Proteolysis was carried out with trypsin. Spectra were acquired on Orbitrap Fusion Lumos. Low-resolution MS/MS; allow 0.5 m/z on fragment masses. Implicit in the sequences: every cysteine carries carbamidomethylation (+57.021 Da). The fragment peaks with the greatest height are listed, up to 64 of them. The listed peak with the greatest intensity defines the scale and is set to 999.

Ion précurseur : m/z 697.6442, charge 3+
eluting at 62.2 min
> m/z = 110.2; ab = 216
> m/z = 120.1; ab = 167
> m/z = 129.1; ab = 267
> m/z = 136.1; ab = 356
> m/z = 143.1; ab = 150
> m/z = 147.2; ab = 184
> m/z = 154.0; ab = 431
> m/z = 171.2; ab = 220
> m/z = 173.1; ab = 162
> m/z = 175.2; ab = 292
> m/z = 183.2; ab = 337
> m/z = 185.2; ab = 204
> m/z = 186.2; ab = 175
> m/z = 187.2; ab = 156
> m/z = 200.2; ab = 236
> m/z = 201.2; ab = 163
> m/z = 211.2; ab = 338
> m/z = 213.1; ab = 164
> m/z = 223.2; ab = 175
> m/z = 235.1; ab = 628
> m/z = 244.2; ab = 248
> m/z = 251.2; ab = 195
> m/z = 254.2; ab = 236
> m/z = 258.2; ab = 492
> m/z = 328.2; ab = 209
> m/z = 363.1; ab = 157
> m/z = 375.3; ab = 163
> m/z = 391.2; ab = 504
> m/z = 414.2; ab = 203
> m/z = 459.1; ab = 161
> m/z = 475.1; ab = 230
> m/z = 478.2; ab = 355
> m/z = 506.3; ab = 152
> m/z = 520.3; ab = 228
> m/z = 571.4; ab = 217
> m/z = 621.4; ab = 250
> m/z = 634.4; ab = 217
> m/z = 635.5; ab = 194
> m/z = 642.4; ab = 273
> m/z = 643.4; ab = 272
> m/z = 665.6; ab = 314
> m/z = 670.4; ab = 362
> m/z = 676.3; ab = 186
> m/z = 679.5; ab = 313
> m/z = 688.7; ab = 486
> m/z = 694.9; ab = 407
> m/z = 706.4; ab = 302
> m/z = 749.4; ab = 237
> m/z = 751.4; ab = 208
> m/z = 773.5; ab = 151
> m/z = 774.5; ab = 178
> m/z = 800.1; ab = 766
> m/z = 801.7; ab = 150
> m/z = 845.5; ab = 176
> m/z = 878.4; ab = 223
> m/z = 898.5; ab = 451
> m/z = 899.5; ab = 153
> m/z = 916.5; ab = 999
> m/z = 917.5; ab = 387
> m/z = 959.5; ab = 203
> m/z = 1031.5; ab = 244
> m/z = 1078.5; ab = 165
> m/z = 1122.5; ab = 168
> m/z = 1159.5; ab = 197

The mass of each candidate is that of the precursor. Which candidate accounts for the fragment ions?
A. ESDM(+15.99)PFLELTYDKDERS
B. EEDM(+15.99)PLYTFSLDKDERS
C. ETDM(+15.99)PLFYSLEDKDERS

C (ETDM(+15.99)PLFYSLEDKDERS). A count of matched b and y ions gives 6 for A, 7 for B and 11 for C.

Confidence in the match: 0.99
Annotated peaks:
800.1: y13^2+
391.2: y3
694.9: y11^2+
136.1: imm Y
621.4: y10^2+
244.2: y2-H2O
749.4: y6
475.1: b4-H2O
878.4: y7
634.4: y5
751.4: y12^2+
120.1: imm F
1078.5: y9
213.1: b2-H2O
375.3: y6^2+
506.3: y4